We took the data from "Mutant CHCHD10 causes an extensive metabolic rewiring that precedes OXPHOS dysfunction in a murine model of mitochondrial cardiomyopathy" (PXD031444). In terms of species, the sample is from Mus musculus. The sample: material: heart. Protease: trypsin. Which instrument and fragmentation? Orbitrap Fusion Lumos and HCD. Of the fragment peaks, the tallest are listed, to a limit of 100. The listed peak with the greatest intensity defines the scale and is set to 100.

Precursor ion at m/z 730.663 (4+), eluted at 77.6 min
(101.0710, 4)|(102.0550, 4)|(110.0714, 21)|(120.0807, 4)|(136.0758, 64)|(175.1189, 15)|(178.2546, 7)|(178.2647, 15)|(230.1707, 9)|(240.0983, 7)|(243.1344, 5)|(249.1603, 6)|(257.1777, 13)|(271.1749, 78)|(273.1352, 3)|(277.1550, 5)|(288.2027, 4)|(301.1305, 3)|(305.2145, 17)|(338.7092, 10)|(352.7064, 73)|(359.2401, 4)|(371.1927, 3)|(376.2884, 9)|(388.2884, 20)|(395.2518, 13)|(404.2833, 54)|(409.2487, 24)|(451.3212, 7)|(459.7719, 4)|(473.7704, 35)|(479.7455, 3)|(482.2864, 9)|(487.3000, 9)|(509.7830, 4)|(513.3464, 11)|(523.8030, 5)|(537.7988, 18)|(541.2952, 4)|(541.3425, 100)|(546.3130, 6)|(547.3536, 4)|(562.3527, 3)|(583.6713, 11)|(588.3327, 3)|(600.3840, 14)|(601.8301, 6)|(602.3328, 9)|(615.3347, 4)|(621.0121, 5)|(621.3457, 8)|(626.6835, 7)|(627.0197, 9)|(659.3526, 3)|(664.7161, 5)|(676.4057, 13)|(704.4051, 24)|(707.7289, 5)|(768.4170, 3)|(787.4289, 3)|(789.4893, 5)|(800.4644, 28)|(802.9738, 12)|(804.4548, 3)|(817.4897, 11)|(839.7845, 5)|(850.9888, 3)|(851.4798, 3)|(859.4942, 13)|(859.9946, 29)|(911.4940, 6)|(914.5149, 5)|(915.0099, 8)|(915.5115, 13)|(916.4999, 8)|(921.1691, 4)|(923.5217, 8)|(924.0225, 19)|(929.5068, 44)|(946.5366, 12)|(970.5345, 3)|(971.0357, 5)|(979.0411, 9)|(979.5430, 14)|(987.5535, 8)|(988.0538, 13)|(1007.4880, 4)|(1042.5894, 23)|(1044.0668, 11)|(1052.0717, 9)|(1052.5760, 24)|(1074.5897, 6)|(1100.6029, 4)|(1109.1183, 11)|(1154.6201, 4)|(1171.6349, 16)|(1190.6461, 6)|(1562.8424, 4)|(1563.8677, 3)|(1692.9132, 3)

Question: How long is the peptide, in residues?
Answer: It contains 19 residues.

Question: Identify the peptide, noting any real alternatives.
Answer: [TMTpro]-VHYLEQQNK[TMTpro]EIEAEIQALR - confident

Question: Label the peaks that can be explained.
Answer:
541.34	b2+
271.17	b2++
352.71	b3++
136.08	Imm-Y
404.28	b1+
929.51	y8+
473.77	b5++
800.46	y7+
704.41	b3+
409.25	b4++
1042.59	y9+
110.07	Imm-H
537.80	b6++
305.21	cleaved tag
1171.63	y10+
175.12	y1+
600.38	y5+
979.54	y14-NH3++ iso1
676.41	a3+
859.49	y12++
988.05	y14++ iso1
915.51	y13-NH3++ iso1
946.54	b5+
583.67	b9+++
817.49	b4+
513.35	a2+
1052.07	y15++
376.29	a1+
627.02	b10+++ iso1
979.04	y14-NH3++
487.30	y4+
602.33	b7++ iso1
987.55	y14++
915.01	y13-NH3++
923.52	y13++
626.68	b10+++
601.83	b7++
911.49	y8-H2O+
1074.59	b6+
249.16	int. YL-CO
914.51	y13-H2O++
277.16	int. YL
243.13	int. LE
102.06	Imm-E
359.24	y3+
547.35	int. NK[TMTpro]
101.07	Imm-Q
288.20	y2+
371.19	int. LEQ
562.35	int. K[TMTpro]E
804.45	int. QNK[TMTpro]E
273.14	int. HY-CO
301.13	int. HY

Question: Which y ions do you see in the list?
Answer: y1, y2, y3, y4, y5, y7, y8, y9, y10, y12, y13, y14 and y15.

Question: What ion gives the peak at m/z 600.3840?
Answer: The m/z 600.3840 peak is y5+, meaning the last 5 residues (IQALR), charge 1+.